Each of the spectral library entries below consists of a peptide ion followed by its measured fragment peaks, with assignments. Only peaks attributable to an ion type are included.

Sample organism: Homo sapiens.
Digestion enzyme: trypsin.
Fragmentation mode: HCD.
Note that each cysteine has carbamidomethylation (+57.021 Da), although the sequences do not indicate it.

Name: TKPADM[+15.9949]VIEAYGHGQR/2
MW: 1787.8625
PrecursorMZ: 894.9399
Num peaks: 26
110.072 84 H immonium
175.119 107 y1
212.140 52 b2-H2O
230.151 100 b2
284.124 144 int. PAD
360.200 99 y3
431.160 124 int. PADM[+15.9949]
513.269 59 b5
530.229 174 int. PADM[+15.9949]V
554.281 155 y5
643.315 73 int. PADM[+15.9949]VI
696.325 63 y12^2
717.345 131 y6
748.369 495 y14-CH4SO^2
771.361 117 y7-NH3
780.364 999 y14^2
788.383 200 y7
885.939 126 prec-H2O^2
917.425 376 y8
1030.509 405 y9
1129.582 131 y10
1212.621 63 y11-CH4SO
1276.619 84 y11
1391.644 60 y12
1495.736 101 y14-CH4SO
1559.729 110 y14
Chance of being right: 98%